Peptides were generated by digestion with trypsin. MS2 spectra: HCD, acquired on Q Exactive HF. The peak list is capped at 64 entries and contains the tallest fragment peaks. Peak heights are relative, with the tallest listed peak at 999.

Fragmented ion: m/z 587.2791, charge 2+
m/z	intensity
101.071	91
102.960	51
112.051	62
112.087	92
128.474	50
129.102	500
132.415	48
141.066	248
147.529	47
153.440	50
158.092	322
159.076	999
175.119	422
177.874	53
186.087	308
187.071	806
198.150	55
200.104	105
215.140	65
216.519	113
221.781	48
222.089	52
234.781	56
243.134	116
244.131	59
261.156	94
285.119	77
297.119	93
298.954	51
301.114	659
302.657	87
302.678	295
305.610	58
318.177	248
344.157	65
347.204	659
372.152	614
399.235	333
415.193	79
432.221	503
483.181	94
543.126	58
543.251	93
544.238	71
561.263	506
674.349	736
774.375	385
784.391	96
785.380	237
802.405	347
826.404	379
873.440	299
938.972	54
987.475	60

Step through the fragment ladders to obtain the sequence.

The 2+ precursor at m/z 587.2791 corresponds to a neutral mass of 1172.544 Da.

y series, C-terminal residue first, counted from water plus a proton (19.018):
y2 261.156: +242.138 = a gap, perhaps E + L/I, or K + N
y3 318.177: +57.021 = G
y4 432.221: +114.044 = N
y5 561.263: +129.042 = E
y6 674.349: +113.086 = L/I
y7 802.405: +128.056 = Q
y8 873.440: +71.035 = A
End of the y ladder to MH+: 300.11 = a gap, perhaps H + Y, or N + W

b ladder from the N-terminus, baseline proton = 1.007:
b(n) 187.071: +186.064 = a gap, perhaps W, or A + D, or E + G
b(n) 301.114: +114.043 = N
b(n) 372.152: +71.038 = A

These steps get as far as [186.064 Da]NAQLENG[242.138 Da], leaving the gaps open. I and L are not distinguished.

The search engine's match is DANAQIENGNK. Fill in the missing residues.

Gap 186.064 -> DA (186.064)
Gap 242.138 -> NK (242.138)
Peptide mass: 1172.542 Da (calculated).

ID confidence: 99%
Ions assigned:
ion	m/z
imm Q	101.071
y1-H2O	129.102
AN-CO internal	158.092
a2	159.076
AN internal	186.087
b2	187.071
AQ internal	200.104
IE-CO internal	215.140
IE internal	243.134
y2-NH3	244.131
y2	261.156
b3	301.114
y3	318.177
a4	344.157
b4	372.152
y4-NH3	415.193
y4	432.221
b5-NH3	483.181
y5-H2O	543.251
y5-NH3	544.238
y5	561.263
y6	674.349
y7-H2O	784.391
y7-NH3	785.380
y7	802.405
y8	873.440